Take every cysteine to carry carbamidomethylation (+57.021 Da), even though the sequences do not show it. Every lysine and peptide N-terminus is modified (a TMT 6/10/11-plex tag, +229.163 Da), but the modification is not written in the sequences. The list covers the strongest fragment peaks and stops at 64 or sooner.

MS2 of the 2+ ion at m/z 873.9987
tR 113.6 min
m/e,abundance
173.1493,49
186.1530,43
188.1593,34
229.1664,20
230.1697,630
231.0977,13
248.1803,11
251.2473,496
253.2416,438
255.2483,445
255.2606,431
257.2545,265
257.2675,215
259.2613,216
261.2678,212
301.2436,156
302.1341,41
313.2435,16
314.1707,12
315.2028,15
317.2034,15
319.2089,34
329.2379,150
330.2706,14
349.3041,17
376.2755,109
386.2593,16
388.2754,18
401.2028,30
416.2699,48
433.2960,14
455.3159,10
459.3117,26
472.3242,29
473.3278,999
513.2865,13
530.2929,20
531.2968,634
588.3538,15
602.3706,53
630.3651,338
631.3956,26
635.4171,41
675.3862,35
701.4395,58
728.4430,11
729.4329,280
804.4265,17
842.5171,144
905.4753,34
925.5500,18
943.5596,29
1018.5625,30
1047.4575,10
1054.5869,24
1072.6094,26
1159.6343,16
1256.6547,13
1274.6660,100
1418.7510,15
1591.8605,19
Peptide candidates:
  VSDVVLTESDPK - 0.99
Chemical formula: C71[13C]8H133N15[15N]2O26; Precursor error: +0.7 ppm; Matched intensity: 56%; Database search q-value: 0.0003
Fragment matches: y1 at 376.28; y2 at 473.33; y3 at 588.35; y4 at 675.39; y5 at 804.43; y6 at 905.48; y7 at 1018.56; y11 at 1418.75; b1 at 329.24; b2 at 416.27; b3 at 531.30; b4 at 630.37; b5 at 729.43; b6 at 842.52; b7 at 943.56; b8 at 1072.61; b9 at 1159.63; b10 at 1274.67; y2-H2O at 455.32; b3-H2O at 513.29; b7-H2O at 925.55; b8-H2O at 1054.59; b10-H2O at 1256.65; a1 at 301.24; a2 at 388.28; a4 at 602.37; a5 at 701.44; internal TE at 231.10; internal SDV at 302.13; internal DVV at 314.17; internal SDVV at 401.20; intact tag at 230.17

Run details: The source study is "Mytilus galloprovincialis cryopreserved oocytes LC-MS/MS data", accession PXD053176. Species of origin: Mytilus galloprovincialis. Recorded for this sample: material: oocytes; multiplexed conditions: seawater control, DMSO 1.5 M, ethylene glycol 1.5 M, each cryoprotectant with flash freezing or monitored slow freezing; fraction: 3. Protease for the digest: trypsin. Measurements were performed with LTQ Orbitrap Elite as the instrument.